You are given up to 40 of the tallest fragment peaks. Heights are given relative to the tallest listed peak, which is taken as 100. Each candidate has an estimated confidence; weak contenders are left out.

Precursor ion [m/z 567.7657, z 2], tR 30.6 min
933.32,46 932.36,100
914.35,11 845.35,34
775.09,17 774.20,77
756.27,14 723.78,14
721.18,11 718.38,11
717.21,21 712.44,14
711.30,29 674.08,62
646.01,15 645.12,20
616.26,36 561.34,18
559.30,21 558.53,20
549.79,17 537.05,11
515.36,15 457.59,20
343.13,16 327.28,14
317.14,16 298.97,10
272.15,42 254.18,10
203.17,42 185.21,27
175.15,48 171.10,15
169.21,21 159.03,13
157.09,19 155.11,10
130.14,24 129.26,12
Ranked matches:
  TTSAGTGGMWR(+10) (high, 99%)
Calculated monoisotopic mass: 1133.5163 Da; Error: +0.5 ppm; Intensity explained: 56%; Cleavages seen: 6 of 10; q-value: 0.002; From protein: SEC61 translocon subunit beta (SEC61B, A0A8D1C282); Protein positions: 109-119; Species: Sus scrofa; Residues the ladder does not order: G7-W10
Ion assignments:
933.32,46 [y9+ M+1] 932.36,100 [y9+]
914.35,11 [y9-H2O+] 845.35,34 [y8+]
775.09,17 [y7+ M+1] 774.20,77 [y7+]
756.27,14 [y7-H2O+] 723.78,14 [none]
721.18,11 [none] 718.38,11 [y6+ M+1]
717.21,21 [y6+] 712.44,14 [none]
711.30,29 [none] 674.08,62 [none]
646.01,15 [none] 645.12,20 [none]
616.26,36 [y5+] 561.34,18 [none]
559.30,21 [none] 558.53,20 [none]
549.79,17 [none] 537.05,11 [none]
515.36,15 [none] 457.59,20 [none]
343.13,16 [b4-H2O+] 327.28,14 [none]
317.14,16 [none] 298.97,10 [none]
272.15,42 [b3-H2O+] 254.18,10 [none]
203.17,42 [b2+] 185.21,27 [y1+]
175.15,48 [a2+] 171.10,15 [none]
169.21,21 [none] 159.03,13 [W immonium]
157.09,19 [none] 155.11,10 [none]
130.14,24 [none] 129.26,12 [none]

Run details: Sample species: Sus scrofa domesticus. Sample details: material: articular cartilage explant; medium: SILAC DMEM with 10% dialyzed FBS, heavy arginine and lysine. Protease: trypsin. Acquired on Orbitrap Fusion Lumos with HCD. Fragment tolerance: 0.5 m/z.